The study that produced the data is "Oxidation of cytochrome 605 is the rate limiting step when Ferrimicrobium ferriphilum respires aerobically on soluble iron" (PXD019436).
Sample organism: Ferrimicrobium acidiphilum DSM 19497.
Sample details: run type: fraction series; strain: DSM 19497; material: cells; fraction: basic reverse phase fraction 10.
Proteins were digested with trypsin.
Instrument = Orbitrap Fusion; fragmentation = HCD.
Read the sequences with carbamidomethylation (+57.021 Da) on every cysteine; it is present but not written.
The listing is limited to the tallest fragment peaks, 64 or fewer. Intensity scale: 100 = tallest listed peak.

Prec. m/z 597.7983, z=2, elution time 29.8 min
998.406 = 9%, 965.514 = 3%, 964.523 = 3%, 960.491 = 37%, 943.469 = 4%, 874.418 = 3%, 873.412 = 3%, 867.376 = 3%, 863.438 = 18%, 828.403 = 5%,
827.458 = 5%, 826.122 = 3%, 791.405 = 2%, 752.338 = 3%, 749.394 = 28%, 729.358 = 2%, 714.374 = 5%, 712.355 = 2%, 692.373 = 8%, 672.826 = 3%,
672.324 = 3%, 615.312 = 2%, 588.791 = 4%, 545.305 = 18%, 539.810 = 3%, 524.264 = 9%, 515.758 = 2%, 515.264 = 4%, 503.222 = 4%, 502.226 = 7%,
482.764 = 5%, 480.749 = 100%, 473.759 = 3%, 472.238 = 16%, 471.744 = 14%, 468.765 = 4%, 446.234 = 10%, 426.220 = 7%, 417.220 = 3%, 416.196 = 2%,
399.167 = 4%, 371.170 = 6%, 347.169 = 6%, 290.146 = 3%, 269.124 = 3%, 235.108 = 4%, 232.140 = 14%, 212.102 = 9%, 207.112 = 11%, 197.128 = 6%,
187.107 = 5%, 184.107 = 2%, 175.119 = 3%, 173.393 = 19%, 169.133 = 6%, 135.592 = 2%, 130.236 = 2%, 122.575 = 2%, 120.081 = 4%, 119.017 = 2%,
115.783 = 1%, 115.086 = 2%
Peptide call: FSPNGFVVDGR, confident, 99%
Elemental formula: C54H79N15O16; Theoretical neutral mass: 1193.5829 Da; Cleavages seen: 10 of 10; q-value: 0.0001; Source protein: Argininosuccinate synthase (argG, A0A0D8FSV4); Protein positions: 339-349; Observed mass: 1193.582 Da
Fragment assignments: Imm-F 120.081, y1 175.119, internal PN-CO 184.107, a2 207.112, internal PN 212.102, y2 232.140, b2 235.108, internal PNG 269.124, y3 347.169, internal PNGF 416.196, y4 446.234, y9-H2O 2+ 471.744, y9-NH3 2+ 472.238, y9 2+ 480.749, b5 503.222, y10-H2O 2+ 515.264, y10 2+ 524.264, y5 545.305, parent-H2O 2+ 588.791, y6 692.373, y7 749.394, y8 863.438, y9-NH3 943.469, y9 960.491